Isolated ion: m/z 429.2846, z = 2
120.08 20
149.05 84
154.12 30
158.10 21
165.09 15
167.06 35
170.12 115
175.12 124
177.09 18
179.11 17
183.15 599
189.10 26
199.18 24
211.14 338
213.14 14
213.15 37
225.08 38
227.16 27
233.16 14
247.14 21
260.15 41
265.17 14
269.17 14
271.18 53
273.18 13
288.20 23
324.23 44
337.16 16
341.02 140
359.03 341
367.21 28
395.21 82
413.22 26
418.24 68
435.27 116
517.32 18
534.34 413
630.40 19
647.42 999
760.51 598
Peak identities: 120.08 [immonium F], 175.12 [y1], 183.15 [a2], 211.14 [b2], 247.14 [int VF], 271.18 [y2-17], 288.20 [y2], 324.23 [b3], 418.24 [y3-17], 435.27 [y3], 517.32 [y4-17], 534.34 [y4], 630.40 [y5-17], 647.42 [y5], 760.51 [y6]
Suggested sequence: PLIVFLR [confident]
Modified residues: none
Monoisotopic mass: 856.5535 Da
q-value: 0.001
Observed mass: 856.555 Da
Order not shown by the fragments: none

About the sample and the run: Digestion enzyme: trypsin.